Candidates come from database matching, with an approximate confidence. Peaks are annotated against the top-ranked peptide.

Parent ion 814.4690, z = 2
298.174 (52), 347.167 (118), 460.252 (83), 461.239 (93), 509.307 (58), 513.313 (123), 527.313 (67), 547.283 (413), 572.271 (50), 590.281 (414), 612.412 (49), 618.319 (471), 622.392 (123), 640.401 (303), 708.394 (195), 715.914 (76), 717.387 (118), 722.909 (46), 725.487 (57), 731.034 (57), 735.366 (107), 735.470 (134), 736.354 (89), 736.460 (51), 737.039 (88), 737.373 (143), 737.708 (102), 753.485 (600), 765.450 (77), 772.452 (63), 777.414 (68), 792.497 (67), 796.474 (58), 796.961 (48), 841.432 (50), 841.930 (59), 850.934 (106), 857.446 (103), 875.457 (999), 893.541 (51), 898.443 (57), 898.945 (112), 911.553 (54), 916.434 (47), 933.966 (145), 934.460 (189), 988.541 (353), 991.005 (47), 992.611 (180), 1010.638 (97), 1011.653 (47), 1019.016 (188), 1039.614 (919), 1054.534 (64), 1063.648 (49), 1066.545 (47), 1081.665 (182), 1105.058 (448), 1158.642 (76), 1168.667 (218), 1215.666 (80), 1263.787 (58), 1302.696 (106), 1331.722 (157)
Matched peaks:
  347.167 y3
  460.252 y4
  509.307 b6-H2O
  527.313 b6
  547.283 y5
  618.319 y6
  622.392 b7-H2O
  640.401 b7
  708.394 y15++
  717.387 y7
  725.487 a8
  735.470 b8-H2O
  753.485 b8
  792.497 b9-H2O
  857.446 y9-H2O
  875.457 y9
  893.541 b10-H2O
  911.553 b10
  988.541 y10
  992.611 b11-H2O
  1063.648 b12-H2O
  1081.665 b12
  1158.642 y12
  1215.666 y13
  1302.696 y14
Suggested sequence: VLLSGGLIGTVASLGDR
How sure: high
Monoisotopic mass: 1626.9305 Da
Intensity explained: 51%
Cleavages seen: 12 of 16
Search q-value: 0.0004

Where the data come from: The digesting enzyme was trypsin. Mass spectrometer: LTQ Orbitrap Velos. Fragmentation method: CID.